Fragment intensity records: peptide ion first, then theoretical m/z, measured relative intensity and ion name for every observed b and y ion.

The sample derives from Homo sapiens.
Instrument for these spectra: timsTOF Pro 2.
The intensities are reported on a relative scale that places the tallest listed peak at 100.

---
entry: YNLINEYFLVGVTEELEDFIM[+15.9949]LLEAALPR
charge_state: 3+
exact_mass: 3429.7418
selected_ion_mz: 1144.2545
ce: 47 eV
peakList:
- [272.172, 98, "y2"]
- [385.256, 100, "y3"]
- [391.198, 41, "b3"]
- [456.293, 49, "y4"]
- [504.282, 57, "b4"]
- [527.330, 61, "y5"]
- [571.834, 49, "y10++"]
- [618.325, 54, "b5"]
- [656.373, 53, "y6"]
- [747.367, 74, "b6"]
- [769.457, 42, "y7"]
- [882.541, 34, "y8"]
- [910.430, 29, "b7"]
- [1029.576, 12, "y9"]
- [1057.499, 27, "b8"]
- [1142.660, 22, "y10"]
- [1170.583, 28, "b9"]
- [1187.632, 30, "y21++"]
- [1269.651, 35, "b10"]
- [1326.673, 11, "b11"]
- [1404.755, 23, "y12"]
- [1425.741, 55, "b12"]
- [1533.798, 30, "y13"]

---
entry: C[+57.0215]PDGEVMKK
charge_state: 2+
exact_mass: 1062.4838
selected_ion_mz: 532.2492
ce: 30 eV
peakList:
- [373.118, 41, "b3"]
- [505.317, 22, "y4"]
- [559.182, 44, "b5"]
- [658.250, 74, "b6"]
- [691.381, 100, "y6"]
- [806.408, 20, "y7"]
- [903.460, 20, "y8"]

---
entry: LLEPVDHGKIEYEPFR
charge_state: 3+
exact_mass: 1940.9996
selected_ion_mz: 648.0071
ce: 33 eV
peakList:
- [419.240, 82, "y3"]
- [431.227, 85, "b8++"]
- [453.271, 43, "b4"]
- [548.283, 37, "y4"]
- [569.798, 17, "y9++"]
- [638.328, 100, "y10++"]
- [695.841, 37, "y11++"]
- [711.346, 37, "y5"]
- [793.902, 43, "y13++"]
- [840.389, 38, "y6"]
- [914.965, 20, "y15++"]
- [953.473, 97, "y7"]

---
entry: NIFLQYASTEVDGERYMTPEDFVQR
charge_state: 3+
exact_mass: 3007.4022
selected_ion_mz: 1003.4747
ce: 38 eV
peakList:
- [228.134, 47, "b2"]
- [375.203, 49, "b3"]
- [488.287, 23, "b4"]
- [496.246, 31, "y8++"]
- [549.314, 31, "y4"]
- [616.345, 6, "b5"]
- [643.298, 14, "y10++"]
- [664.341, 6, "y5"]
- [779.409, 29, "b6"]
- [814.380, 31, "y13++"]
- [850.446, 14, "b7"]
- [871.894, 15, "y14++"]
- [921.428, 26, "y15++"]
- [985.949, 39, "y16++"]
- [991.484, 28, "y8"]
- [1009.470, 18, "b17++"]
- [1036.473, 21, "y17++"]
- [1038.526, 14, "b9"]
- [1059.994, 64, "b18++"]
- [1079.989, 14, "y18++"]
- [1115.508, 27, "y19++"]
- [1122.525, 15, "y9"]
- [1197.039, 14, "y20++"]
- [1261.069, 8, "y21++"]
- [1266.636, 6, "b11"]
- [1317.611, 45, "y22++"]
- [1391.145, 100, "y23++"]
- [1417.653, 34, "b24++"]
- [1438.685, 6, "b13"]